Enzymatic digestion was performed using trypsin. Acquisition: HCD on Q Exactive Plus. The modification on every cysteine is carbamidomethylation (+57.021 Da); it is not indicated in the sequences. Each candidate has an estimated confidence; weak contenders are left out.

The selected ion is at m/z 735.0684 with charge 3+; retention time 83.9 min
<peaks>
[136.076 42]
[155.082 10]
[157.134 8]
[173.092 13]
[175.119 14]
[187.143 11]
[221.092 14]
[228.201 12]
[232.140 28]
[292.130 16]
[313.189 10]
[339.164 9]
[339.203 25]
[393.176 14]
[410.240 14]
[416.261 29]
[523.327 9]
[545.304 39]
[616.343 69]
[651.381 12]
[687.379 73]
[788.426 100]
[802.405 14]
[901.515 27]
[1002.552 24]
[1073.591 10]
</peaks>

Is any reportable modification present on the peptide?
No.

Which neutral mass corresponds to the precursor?
2202.183 Da, i.e. (m/z − 1.00728) × 3.

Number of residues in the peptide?
The peptide has 22 residues.

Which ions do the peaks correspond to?
788.426 y8 | 687.379 y7 | 616.343 y6 | 136.076 immonium Y | 545.304 y5 | 416.261 y4 | 232.140 y2 | 901.515 y9 | 339.203 PLQ internal | 1002.552 y10 | 292.130 b3 | 410.240 PLQA internal | 221.092 b2 | 393.176 b4 | 175.119 y1 | 802.405 b8 | 173.092 AT internal | 651.381 PLQAIQ internal | 155.082 AT-18 internal | 1073.591 y11 | 313.189 LQA internal | 523.327 PLQAI internal

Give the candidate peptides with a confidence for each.
YGATPLQAIQSATLTAAEALGR
How sure: probable

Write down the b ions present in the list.
b2, b3, b4 and b8.

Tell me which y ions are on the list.
y1, y2, y4, y5, y6, y7, y8, y9, y10 and y11.

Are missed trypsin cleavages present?
Count: 0.